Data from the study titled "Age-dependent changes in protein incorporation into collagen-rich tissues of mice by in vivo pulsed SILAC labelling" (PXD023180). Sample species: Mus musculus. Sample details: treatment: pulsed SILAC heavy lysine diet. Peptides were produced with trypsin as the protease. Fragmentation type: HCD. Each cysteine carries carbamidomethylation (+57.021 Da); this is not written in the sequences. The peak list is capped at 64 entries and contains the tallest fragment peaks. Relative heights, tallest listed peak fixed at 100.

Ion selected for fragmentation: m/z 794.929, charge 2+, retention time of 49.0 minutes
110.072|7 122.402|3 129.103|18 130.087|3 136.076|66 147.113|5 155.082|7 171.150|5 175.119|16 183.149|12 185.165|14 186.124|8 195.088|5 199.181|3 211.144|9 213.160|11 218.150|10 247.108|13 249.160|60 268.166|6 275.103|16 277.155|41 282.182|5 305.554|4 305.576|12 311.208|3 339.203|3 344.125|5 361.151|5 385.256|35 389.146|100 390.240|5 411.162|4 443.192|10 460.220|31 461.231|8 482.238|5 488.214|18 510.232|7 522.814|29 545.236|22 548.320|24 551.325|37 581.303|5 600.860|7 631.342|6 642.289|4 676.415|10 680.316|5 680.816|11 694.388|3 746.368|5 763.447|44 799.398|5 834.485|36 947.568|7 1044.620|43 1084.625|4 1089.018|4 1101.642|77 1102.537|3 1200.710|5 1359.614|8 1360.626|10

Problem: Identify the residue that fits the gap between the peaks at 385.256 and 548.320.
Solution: Gap 163.064: tyrosine (Y), residue mass 163.063.

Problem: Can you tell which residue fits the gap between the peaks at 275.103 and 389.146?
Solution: They sit 114.043 apart, and that matches asparagine (N) (residue mass 114.043).

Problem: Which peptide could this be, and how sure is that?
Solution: {"[-17.0265]-QYNVGPLASKYPLR": "confident"}

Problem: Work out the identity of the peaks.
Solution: 175.119 [y1], 385.256 [y3], 548.320 [y4], 676.415 [y5], 763.447 [y6], 834.485 [y7], 947.568 [y8], 1044.620 [y9], 522.814 [y9^2+], 1101.642 [y10], 551.325 [y10^2+], 1200.710 [y11], 600.860 [y11^2+], 275.103 [b2], 389.146 [b3], 488.214 [b4], 545.236 [b5], 642.289 [b6], 1084.625 [y10-NH3], 247.108 [a2], 361.151 [a3], 460.220 [a4], 155.082 [GP internal], 183.149 [PL-CO internal], 211.144 [PL internal], 268.166 [GPL internal], 282.182 [PLA internal], 339.203 [GPLA internal], 136.076 [imm. Y]
Likely interfering peptide: YLIVVTDGHPLEGYKEPCGGLEDAVNEAK, charge 4, m/z 794.14; its peaks: 147.113 [y1], 218.150 [y2], 277.155 [b2], 390.240 [b3], 631.342 [y6], 746.368 [y7], 1102.537 [y11], 1359.614 [y13]